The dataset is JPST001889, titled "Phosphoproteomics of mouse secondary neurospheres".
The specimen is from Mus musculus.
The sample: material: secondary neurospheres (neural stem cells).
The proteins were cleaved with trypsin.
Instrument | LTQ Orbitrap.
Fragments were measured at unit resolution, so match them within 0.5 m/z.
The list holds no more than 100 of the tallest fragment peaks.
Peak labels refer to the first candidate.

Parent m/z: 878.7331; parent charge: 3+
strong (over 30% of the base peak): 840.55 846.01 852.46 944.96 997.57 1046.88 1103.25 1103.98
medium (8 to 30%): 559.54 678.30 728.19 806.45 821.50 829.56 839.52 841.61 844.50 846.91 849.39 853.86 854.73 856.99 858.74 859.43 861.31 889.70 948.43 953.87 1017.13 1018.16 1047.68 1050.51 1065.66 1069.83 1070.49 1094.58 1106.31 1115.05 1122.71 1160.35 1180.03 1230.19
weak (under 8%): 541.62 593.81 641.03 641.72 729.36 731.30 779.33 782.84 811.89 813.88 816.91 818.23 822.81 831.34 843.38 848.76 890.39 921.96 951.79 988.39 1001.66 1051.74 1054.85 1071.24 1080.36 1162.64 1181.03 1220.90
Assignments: [(559.54, "y5"), (889.70, "y15^2"), (953.87, "y16^2 +E"), (997.57, "y17^2 +S"), (1046.88, "y18^2 +V"), (1103.25, "y19^2 +I"), (1160.35, "y20^2 +I"), (1180.03, "b21^2"), (948.43, "y17-H3PO4^2"), (839.52, "b8-H2O"), (846.01, "precursor-H3PO4^3")]
Candidate: DTVIIVSEPSEDEES[Phospho]HDLPSVTR
Confidence: about even
Runners-up: DTVIIVSEPS[Phospho]EDEESHDLPSVTR, less likely; DTVIIVSEPSEDEESHDLPS[Phospho]VTR, less likely
Localization is not certain.
Protein match: SWI/SNF-related matrix-associated actin-dependent regulator of chromatin subfamily A containing DEAD/H box 1 (Smarcad1, Q04692) | Position in protein: 118-140